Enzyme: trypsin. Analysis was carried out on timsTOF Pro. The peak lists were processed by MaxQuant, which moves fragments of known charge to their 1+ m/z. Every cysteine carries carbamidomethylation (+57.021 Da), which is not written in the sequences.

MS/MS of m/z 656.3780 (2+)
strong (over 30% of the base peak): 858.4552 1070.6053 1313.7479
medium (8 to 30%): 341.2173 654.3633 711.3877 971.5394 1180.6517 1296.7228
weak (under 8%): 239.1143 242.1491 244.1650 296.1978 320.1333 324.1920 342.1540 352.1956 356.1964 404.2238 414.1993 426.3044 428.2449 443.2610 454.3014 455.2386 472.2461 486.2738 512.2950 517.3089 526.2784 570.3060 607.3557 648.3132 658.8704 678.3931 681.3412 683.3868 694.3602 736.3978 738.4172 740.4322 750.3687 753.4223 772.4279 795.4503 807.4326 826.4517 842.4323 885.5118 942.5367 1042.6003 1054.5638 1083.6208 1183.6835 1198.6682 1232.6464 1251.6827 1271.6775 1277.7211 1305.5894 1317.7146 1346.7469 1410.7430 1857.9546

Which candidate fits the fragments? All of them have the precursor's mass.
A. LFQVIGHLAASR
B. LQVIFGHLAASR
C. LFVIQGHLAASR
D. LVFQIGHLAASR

B. A count of matched b and y ions gives 7 for A, 14 for B, 7 for C and 7 for D.

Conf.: near certain
Peak labels:
- b2, 242.1491
- b3-NH3, 324.1920
- b3, 341.2173
- int FGH, 342.1540
- y7++, 356.1964
- y4, 404.2238
- a4, 426.3044
- b4, 454.3014
- int IFGH, 455.2386
- y9++, 486.2738
- y5, 517.3089
- y6, 654.3633
- y7-NH3, 694.3602
- y7, 711.3877
- b7, 795.4503
- y8, 858.4552
- y9, 971.5394
- y10, 1070.6053
- y11-H2O, 1180.6517
- y11, 1198.6682